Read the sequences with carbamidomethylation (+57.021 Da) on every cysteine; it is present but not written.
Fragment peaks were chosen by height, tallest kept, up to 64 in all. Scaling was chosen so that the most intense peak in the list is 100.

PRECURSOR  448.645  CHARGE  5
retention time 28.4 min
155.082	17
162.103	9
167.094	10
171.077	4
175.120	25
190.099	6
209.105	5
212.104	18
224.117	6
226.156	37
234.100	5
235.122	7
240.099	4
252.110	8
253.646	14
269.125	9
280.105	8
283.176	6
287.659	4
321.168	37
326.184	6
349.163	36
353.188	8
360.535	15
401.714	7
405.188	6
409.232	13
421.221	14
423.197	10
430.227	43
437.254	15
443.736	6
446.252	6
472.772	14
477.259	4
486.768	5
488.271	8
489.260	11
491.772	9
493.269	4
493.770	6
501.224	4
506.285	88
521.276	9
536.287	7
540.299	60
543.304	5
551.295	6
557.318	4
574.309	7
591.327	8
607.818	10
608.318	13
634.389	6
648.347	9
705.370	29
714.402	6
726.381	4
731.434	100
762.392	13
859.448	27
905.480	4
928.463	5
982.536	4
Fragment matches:
y1 175.120
y3 409.232
y4 506.285
y4++ 253.646
y6 731.434
y9 982.536
y9++ 491.772
y10++ 540.299
y10+++ 360.535
b2 155.082
b3 212.104
b5 437.254
b7 591.327
b8 648.347
b9 705.370
b9++ 353.188
b10++ 401.714
b11 859.448
b11++ 430.227
b12++ 486.768
y4-NH3 489.260
y6-NH3 714.402
b11-H2O++ 421.221
b13-H2O++ 521.276
int. PK 226.156
int. HP 235.122
int. GGH 252.110
int. PGGG 269.125
int. GPK 283.176
int. PGGH 349.163
int. PGGGPG 423.197
int. PKPPH 557.318
int. PGGHPK 574.309
Candidate peptides:
  PGGPKPGGGPGLSTPGGHPKPPHR 99%
Monoisotopic mass: 2238.1770 Da
Explained intensity: 74%
Cleavages seen: 15 of 23
From protein: Splicing factor, proline- and glutamine-rich (SFPQ, P23246)
Position in protein: 213-236
Neutral mass: 2238.189 Da

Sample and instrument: Organism: Homo sapiens. Peptide fragmentation: HCD.